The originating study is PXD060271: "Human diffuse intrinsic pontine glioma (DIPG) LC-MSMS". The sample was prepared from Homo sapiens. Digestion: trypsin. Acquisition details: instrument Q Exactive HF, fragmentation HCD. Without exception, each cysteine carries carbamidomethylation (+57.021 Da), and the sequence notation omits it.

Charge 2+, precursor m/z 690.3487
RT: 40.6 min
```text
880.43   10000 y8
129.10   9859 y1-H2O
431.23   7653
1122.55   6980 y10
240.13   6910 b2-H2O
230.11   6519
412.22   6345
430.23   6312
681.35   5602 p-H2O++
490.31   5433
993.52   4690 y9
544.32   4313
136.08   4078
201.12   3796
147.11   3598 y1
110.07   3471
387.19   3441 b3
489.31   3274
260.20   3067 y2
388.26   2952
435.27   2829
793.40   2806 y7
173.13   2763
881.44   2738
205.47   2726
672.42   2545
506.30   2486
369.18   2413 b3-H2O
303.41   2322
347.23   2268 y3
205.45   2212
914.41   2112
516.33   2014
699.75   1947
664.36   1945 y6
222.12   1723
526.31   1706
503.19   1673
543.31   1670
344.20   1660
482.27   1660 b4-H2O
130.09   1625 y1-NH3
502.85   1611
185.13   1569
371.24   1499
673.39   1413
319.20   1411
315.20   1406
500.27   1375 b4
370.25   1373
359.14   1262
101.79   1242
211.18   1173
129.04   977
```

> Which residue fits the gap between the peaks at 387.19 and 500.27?
Subtraction gives 113.08, which matches the residue mass of leucine or isoleucine (L/I) (113.08).

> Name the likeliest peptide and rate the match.
EKEISETSESLK
Chance of being right: 99%
Lower-ranked matches: n/a

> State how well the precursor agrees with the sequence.
Using the theoretical m/z of 690.3487, one obtains an error of +0.1 ppm.

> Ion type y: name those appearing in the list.
y1, y2, y3, y6, y7, y8, y9 and y10.

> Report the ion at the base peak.
m/z 880.43 corresponds to y8, i.e. the last 8 residues (SETSESLK), charge 1+.